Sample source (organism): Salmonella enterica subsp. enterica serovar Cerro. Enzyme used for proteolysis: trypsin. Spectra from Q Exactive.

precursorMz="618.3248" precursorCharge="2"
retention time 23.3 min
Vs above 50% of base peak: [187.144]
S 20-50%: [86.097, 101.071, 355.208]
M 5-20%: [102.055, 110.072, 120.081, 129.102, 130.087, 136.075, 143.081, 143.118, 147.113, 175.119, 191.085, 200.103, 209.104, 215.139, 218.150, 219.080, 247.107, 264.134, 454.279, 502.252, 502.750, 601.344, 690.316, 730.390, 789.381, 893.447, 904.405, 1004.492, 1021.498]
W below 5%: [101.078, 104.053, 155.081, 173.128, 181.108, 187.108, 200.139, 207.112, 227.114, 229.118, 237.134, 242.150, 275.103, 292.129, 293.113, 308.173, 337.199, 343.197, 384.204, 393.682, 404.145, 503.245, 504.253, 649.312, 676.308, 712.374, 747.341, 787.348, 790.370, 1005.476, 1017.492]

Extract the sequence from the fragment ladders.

Precursor at m/z 618.3248 and 2+, hence neutral mass 1234.635 Da.

y ions, from the C-terminus, starting at water plus a proton (19.018):
y1 147.113: +128.095 = K
y2 218.150: +71.037 = A
y3 355.208: +137.058 = H
y4 454.279: +99.071 = V
y5 601.344: +147.065 = F
y6 730.390: +129.046 = E
y7 893.447: +163.057 = Y
From the last y ion to the whole peptide (MH+): 342.20 = a gap that could be R + W

Series: b; read from: N-terminus; start: a proton (1.007):
b2 215.139: +214.132 = a gap that could be L/I + T
b3 343.197: +128.058 = Q

So far the sequence reads (214.132 Da)QYEFVHAK, with masses in place of the unread parts.

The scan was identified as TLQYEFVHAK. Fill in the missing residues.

TL weighs 214.132, for the gap of 214.132.
The peptide's calculated mass is 1234.635 Da.

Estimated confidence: 99%
Interpreted peaks:
187.144	a2
101.071	Imm-Q
355.208	y3
86.097	Imm-L/I
110.072	Imm-H
215.139	b2
893.447	y7
502.750	y8-17^2+
209.104	int. HA
136.075	Imm-Y
129.102	y1-18
601.344	y5
730.390	y6
502.252	y8-18^2+
454.279	y4
1004.492	y8-17
218.150	y2
120.081	Imm-F
147.113	y1
102.055	Imm-E
264.134	int. QY-28
130.087	y1-17
343.197	b3
242.150	int. LQ
384.204	int. FVH
275.103	int. YE-18
293.113	int. YE
337.199	y3-18
712.374	y6-18
237.134	int. VH
308.173	int. VHA
292.129	int. QY
181.108	int. HA-28
200.139	y2-18